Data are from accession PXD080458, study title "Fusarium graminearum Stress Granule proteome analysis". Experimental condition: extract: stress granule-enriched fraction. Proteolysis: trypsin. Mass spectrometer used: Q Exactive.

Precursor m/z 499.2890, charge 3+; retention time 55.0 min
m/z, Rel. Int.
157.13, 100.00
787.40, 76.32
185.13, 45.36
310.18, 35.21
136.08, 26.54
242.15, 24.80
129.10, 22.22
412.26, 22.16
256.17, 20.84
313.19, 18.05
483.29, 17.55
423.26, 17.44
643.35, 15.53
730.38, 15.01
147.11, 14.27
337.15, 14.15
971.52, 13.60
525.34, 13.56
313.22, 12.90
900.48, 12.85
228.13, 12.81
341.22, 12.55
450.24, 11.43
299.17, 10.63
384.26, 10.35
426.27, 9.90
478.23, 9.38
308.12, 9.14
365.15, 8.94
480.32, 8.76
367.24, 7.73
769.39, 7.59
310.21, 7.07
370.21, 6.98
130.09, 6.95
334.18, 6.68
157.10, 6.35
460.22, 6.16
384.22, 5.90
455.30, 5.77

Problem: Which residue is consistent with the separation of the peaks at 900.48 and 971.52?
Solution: The distance between the peaks is 71.04, which fits the residue mass of alanine (A), 71.04.

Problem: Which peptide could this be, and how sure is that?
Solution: AIALGVAIGSGYLYK
Probability correct: 0.99
Other possibilities: -

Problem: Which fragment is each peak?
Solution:
| m/z | ion |
|---|---|
| 157.13 | a2+ |
| 787.40 | y7+ |
| 185.13 | b2+ |
| 310.18 | y2+ |
| 136.08 | imm. Y |
| 242.15 | internal ALG |
| 129.10 | y1-H2O+ |
| 256.17 | b3+ |
| 423.26 | y3+ |
| 643.35 | y5+ |
| 730.38 | y6+ |
| 147.11 | y1+ |
| 971.52 | y9+ |
| 525.34 | b6+ |
| 900.48 | y8+ |
| 228.13 | internal GVA |
| 341.22 | internal ALGV |
| 426.27 | b5+ |
| 308.12 | internal SGY |
| 365.15 | internal GSGY |
| 769.39 | y7-H2O+ |
| 130.09 | y1-NH3+ |
| 334.18 | internal GYL |
| 157.10 | internal GV |

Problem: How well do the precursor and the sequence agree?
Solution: The m/z calculates to 499.2888, so the error is +0.4 ppm.

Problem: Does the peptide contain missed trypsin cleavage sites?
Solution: Missed cleavages: none.

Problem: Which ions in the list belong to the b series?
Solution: b2, b3, b5 and b6.